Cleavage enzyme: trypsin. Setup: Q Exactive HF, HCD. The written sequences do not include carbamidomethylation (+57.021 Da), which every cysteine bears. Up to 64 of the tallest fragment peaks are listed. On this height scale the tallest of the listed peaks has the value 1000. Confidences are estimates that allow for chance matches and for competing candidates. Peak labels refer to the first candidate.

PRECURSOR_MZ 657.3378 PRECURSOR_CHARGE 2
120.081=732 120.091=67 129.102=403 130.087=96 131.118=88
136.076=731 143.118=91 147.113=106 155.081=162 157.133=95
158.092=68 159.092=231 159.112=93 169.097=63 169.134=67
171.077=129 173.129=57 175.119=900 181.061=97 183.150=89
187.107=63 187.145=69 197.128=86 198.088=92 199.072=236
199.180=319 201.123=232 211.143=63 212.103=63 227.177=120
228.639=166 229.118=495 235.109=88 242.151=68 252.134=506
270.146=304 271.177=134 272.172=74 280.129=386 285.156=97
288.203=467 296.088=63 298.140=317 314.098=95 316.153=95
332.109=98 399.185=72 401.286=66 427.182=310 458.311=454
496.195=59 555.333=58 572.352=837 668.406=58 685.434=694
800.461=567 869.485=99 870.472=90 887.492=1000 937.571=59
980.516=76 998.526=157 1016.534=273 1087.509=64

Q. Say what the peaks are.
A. y1-NH3 158.092; SV-CO internal 159.112; SV-H2O internal 169.097; a2 171.077; y1 175.119; b2-H2O 181.061; SV internal 187.107; b2 199.072; LL-CO internal 199.180; VE-CO internal 201.123; LL internal 227.177; VE internal 229.118; a3 270.146; y2-NH3 271.177; b3-H2O 280.129; ING internal 285.156; y2 288.203; b3 298.140; ESD-H2O internal 314.098; ESD internal 332.109; a4 399.185; y3 401.286; b4 427.182; y4 458.311; y5 572.352; y6-NH3 668.406; y6 685.434; y7 800.461; y8-H2O 869.485; y8-NH3 870.472; y8 887.492; y9-H2O 998.526; y9 1016.534

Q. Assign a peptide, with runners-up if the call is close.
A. [Gln->pyro-Glu]-QSVESDINGLLR [near certain]

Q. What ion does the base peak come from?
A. The peak at m/z 887.492 is assigned to y8, which represents the last 8 residues (SDINGLLR), charge 1+.

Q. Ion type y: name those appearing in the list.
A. y1, y2, y3, y4, y5, y6, y7, y8 and y9.

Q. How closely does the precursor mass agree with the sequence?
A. The calculated m/z comes out at 657.3384, for an error of -0.9 ppm.

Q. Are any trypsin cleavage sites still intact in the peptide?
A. No, none.